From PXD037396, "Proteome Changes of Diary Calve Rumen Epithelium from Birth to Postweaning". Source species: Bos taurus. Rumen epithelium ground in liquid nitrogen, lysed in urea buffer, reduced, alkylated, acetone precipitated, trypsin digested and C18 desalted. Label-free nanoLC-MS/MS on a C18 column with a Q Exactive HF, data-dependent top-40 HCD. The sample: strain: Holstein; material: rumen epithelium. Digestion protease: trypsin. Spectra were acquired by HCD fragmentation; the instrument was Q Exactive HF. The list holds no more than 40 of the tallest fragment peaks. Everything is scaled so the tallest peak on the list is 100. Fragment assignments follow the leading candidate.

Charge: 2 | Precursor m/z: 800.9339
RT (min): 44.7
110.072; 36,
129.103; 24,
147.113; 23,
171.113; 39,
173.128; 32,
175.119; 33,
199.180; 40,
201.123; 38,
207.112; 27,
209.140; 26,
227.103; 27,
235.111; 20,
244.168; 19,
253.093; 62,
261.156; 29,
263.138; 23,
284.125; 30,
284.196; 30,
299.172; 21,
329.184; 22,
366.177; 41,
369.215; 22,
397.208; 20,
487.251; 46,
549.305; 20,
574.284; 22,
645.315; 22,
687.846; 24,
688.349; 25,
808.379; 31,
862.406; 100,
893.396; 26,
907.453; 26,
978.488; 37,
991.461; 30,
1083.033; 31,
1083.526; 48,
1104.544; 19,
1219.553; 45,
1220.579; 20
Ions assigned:
147.113  y1
261.156  y2
487.251  y4
574.284  y5
645.315  y6
808.379  y7
907.453  y8
978.488  y9
687.846  y13++
129.103  y1-H2O
199.180  a2
284.125  internal PEG
284.196  internal LAV
397.208  internal LPEG
688.349  y13++ isotope
Assignment: LLPEGLAVYASPENK
Confidence in the match: 0.99
PTMs: none
Formula: C73H117N17O23
Calculated monoisotopic mass: 1599.8508 Da
Error: +1.5 ppm
Explained intensity: 34%
Bonds covered: 9 of 14
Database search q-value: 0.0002
Residues the ladder does not order: P3-L6, P12-E13